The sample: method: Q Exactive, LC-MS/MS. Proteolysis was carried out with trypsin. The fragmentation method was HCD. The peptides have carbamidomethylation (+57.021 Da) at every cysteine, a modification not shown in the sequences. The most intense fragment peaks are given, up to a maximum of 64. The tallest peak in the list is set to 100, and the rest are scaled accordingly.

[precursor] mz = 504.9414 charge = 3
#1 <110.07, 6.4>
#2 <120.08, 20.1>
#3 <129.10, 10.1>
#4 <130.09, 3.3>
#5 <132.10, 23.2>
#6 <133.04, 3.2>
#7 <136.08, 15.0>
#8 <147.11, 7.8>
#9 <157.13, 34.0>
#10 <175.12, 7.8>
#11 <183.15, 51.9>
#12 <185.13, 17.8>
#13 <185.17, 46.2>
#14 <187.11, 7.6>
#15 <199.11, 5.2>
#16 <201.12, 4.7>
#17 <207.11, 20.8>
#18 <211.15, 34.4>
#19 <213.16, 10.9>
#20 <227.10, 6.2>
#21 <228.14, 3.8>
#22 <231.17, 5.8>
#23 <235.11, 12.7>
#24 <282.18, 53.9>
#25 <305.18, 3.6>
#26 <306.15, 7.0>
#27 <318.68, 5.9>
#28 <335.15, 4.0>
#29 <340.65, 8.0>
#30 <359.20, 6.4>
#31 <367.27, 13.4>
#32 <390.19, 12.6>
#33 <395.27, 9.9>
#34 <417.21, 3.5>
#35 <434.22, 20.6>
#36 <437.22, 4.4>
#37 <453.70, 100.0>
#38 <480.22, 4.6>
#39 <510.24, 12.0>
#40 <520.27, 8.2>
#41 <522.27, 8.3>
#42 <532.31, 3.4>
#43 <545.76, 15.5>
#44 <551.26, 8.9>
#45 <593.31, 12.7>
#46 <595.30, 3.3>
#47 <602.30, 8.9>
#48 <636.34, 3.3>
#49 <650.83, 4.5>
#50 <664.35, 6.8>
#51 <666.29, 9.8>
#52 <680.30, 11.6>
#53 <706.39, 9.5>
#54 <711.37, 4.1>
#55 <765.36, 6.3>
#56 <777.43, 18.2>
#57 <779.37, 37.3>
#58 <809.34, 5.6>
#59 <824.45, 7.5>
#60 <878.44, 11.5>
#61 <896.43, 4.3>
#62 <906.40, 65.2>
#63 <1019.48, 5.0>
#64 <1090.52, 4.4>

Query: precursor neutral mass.
Neutral mass: 1511.802 Da; formula: (m/z − 1.00728) × 3.

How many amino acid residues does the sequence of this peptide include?
A total of 13 residues.

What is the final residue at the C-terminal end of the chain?
Arginine [R].

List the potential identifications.
VIPLAIPQ[Deamidated]CGKCR
Assignment confidence: 99%

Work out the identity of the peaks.
imm(C(cam)) at 133.04, y1 at 175.12, a2 at 185.17, b2 at 213.16, internal-PLA at 282.18, y2 at 335.15, y5²⁺ at 340.65, internal-IPLA at 395.27, y11³⁺ at 434.22, y7²⁺ at 453.70, y8²⁺ at 510.24, y4 at 520.27, y9²⁺ at 545.76, y10²⁺ at 602.30, y11²⁺ at 650.83, y5 at 680.30, y6 at 809.34, y7 at 906.40, y8 at 1019.48, y9 at 1090.52